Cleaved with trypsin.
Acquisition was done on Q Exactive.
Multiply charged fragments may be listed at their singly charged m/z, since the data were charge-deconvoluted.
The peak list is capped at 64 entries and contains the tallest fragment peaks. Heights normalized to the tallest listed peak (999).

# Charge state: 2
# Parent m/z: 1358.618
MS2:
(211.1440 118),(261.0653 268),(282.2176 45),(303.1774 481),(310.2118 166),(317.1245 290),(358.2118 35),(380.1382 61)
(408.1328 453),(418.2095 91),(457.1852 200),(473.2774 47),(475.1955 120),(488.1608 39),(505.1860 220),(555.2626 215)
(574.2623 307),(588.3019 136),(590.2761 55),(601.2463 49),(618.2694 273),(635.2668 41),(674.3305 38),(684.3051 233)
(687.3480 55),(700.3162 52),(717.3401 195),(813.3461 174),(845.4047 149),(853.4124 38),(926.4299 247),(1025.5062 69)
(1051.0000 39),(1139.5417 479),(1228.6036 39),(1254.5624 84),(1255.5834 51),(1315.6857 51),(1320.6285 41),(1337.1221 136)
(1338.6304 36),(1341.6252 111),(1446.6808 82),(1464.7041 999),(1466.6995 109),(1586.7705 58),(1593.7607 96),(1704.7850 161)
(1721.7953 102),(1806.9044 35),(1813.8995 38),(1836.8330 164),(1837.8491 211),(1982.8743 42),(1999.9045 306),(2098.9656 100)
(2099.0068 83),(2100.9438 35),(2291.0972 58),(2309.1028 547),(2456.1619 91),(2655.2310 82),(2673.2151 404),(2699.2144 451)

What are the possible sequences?
(carb)-GC(cam)FPIVYDQEPLDNVLEEHDQR
ID confidence: very likely

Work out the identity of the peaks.
211.1440 (internal PI) | 261.0653 (b2) | 303.1774 (y2) | 310.2118 (internal PIV) | 358.2118 (internal FPI) | 380.1382 (a3) | 408.1328 (b3) | 473.2774 (internal PIVY) | 505.1860 (b4) | 555.2626 (y4) | 588.3019 (internal PIVYD) | 590.2761 (a5) | 618.2694 (b5) | 684.3051 (y5) | 717.3401 (b6) | 813.3461 (y6) | 926.4299 (y7) | 1025.5062 (y8) | 1139.5417 (y9) | 1254.5624 (y10) | 1446.6808 (y12-H2O) | 1464.7041 (y12) | 1593.7607 (y13) | 1704.7850 (y14-NH3) | 1721.7953 (y14) | 1836.8330 (y15) | 1837.8491 (y15 M+1) | 1982.8743 (y16-NH3) | 1999.9045 (y16) | 2098.9656 (y17) | 2291.0972 (y19-H2O) | 2309.1028 (y19) | 2456.1619 (y20)

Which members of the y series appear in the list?
y2, y4, y5, y6, y7, y8, y9, y10, y12, y13, y14, y15, y16, y17, y19 and y20.

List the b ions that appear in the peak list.
b2, b3, b4, b5 and b6.